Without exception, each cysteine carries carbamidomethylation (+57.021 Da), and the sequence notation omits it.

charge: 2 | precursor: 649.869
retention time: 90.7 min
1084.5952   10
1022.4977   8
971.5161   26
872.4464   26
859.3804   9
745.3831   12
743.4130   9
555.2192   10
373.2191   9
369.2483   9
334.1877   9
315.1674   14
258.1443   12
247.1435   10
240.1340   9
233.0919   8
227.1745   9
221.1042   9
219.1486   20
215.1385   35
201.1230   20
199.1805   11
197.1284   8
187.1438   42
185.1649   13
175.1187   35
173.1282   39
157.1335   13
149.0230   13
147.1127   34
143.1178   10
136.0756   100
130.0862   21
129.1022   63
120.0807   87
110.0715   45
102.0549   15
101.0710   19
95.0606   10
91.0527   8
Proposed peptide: TLLVEEQLPTR
Posterior probability: 0.99
Modified residues: none; Calculated mass: 1297.7242 Da; Share of listed intensity explained: 26%; Protein: RAB3GAP2_C domain-containing protein (A0A3Q0KDB9); Position in protein: 316-326; Species: Schistosoma mansoni; Measured neutral mass: 1297.723 Da; Order not fixed by the main ion series: T1-L2, E5-L8, P9-T10
Ions assigned: immonium Q at 101.0710 | immonium E at 102.0549 | y(1) at 175.1187 | a(2) at 187.1438 | b(2)-H2O at 197.1284 | b(2) at 215.1385 | y(3) at 373.2191 | y(7) at 872.4464 | y(8) at 971.5161 | y(9) at 1084.5952

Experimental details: Source organism: Schistosoma mansoni. Conditions of this sample: material: male head; time: adult, 45 days after mouse infection; sex: male. Proteolytic enzyme: trypsin.